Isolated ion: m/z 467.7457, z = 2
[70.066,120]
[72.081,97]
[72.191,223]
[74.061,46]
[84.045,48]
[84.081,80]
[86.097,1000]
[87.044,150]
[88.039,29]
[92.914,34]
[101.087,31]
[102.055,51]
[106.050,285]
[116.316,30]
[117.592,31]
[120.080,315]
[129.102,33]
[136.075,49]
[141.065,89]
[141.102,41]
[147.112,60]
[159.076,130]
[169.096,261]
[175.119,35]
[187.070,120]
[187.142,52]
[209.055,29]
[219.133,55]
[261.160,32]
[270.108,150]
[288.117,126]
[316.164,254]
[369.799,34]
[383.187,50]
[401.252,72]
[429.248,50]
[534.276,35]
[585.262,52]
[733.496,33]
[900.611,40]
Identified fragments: 106.050 (y1 +S), 219.133 (y2 +L), 187.070 (b2 +GE), 288.117 (b3 +T), 88.039 (y1-H2O), 270.108 (b3-H2O), 383.187 (b4-H2O), 159.076 (a2), 141.102 (int. PA-CO), 169.096 (int. PA), 261.160 (int. FL), 316.164 (int. PAF), 429.248 (int. IPAF), 70.066 (P immonium), 74.061 (T immonium), 84.045 (E-H2O immonium), 86.097 (L/I immonium), 102.055 (E immonium), 120.080 (F immonium)
Potential peptides:
1. GETIPAFLS 90%
Theoretical neutral mass: 933.4807 Da | Share of listed intensity explained: 71% | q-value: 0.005 | Source protein: Diaminopimelate decarboxylase (lysA, A0A0K2G781) | Protein positions: 412-420 | Species: Nitrospira moscoviensis | Order not shown by the fragments: G1-E2, I4-F7

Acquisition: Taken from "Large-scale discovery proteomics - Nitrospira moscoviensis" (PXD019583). This sample is of Nitrospira moscoviensis origin. The protease here was trypsin. The instrument used was Q Exactive.